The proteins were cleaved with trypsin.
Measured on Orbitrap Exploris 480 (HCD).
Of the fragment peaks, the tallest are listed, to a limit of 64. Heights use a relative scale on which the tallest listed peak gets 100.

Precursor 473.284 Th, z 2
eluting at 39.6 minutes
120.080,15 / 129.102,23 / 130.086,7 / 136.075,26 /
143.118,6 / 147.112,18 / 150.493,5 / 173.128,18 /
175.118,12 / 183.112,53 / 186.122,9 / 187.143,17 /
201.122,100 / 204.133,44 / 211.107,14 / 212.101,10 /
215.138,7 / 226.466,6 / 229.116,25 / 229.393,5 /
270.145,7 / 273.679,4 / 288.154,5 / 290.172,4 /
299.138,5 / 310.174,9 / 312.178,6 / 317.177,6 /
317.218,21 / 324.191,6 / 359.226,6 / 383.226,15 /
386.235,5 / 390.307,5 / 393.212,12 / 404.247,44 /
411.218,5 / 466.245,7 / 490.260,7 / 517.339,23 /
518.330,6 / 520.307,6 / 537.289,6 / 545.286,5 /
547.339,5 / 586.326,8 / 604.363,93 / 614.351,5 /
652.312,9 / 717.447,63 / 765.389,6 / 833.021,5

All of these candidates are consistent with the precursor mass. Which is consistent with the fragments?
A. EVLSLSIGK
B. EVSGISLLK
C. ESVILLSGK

The peptide is EVLSLSIGK (A).

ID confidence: 99%
Interpreted peaks: [(147.11, "y1"), (204.13, "y2"), (317.22, "y3"), (404.25, "y4"), (517.34, "y5"), (604.36, "y6"), (717.45, "y7"), (359.23, "y7(2+)"), (229.12, "b2"), (129.10, "y1-18"), (130.09, "y1-17"), (186.12, "y2-18"), (386.24, "y4-18"), (211.11, "b2-18"), (324.19, "b3-18"), (411.22, "b4-18"), (201.12, "a2"), (270.15, "internal SLS-18"), (288.15, "internal SLS")]